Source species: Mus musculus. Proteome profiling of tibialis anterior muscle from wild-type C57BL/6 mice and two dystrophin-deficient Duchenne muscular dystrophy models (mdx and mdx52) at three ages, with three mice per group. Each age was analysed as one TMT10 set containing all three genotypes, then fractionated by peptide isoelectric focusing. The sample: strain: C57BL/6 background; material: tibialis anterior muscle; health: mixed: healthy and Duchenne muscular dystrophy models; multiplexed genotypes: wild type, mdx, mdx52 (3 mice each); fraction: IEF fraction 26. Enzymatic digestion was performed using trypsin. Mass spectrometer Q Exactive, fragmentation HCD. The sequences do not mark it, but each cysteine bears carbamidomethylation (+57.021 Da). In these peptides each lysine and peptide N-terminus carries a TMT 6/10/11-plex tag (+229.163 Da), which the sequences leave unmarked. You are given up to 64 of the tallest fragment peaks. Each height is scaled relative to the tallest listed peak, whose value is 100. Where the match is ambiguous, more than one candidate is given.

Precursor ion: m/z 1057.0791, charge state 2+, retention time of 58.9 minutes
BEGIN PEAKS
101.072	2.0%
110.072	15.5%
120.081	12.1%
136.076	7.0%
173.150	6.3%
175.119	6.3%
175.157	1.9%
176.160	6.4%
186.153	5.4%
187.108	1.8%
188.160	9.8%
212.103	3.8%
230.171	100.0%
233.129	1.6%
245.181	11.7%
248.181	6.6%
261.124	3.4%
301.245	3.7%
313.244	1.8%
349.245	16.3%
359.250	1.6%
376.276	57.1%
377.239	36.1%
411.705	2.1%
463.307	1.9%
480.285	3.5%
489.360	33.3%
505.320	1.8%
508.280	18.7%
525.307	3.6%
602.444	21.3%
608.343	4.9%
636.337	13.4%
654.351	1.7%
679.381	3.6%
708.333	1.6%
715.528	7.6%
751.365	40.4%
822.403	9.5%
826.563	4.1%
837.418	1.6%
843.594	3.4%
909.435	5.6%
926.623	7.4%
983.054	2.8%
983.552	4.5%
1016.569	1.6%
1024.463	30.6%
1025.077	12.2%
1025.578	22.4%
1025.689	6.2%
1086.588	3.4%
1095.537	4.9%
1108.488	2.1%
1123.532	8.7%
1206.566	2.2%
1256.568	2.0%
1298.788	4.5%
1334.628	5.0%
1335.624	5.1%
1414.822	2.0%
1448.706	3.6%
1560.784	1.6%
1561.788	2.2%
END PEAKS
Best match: FMQDASDVM(+15.99)QLLLK
Conf.: 99%
Mass error: +3.4 ppm | Backbone bonds with an ion: 13 of 13 | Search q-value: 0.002 | Measured neutral mass: 2112.144 Da | Order not shown by the fragments: none
Peak labels: 230.171 [tag ion], 376.276 [y1], 751.365 [b4], 377.239 [b1], 489.360 [y2], 1024.463 [b7], 1025.578 [prec-CH4SO^2 iso1], 602.444 [y3], 508.280 [b2], 349.245 [a1], 636.337 [b3], 1025.077 [prec-CH4SO^2], 120.081 [imm(F)], 822.403 [b5], 1123.532 [b8], 715.528 [y4], 926.623 [y6-CH4SO], 1025.689 [y7-CH4SO], 909.435 [b6], 1335.624 [b10-CH4SO iso1], 1334.628 [b10-CH4SO], 608.343 [a3], 1095.537 [a8], 1298.788 [y10-CH4SO], 826.563 [y5-NH3], 480.285 [a2], 843.594 [y5], 1206.566 [b9-CH4SO], 101.072 [imm(Q)], 359.250 [y1-NH3]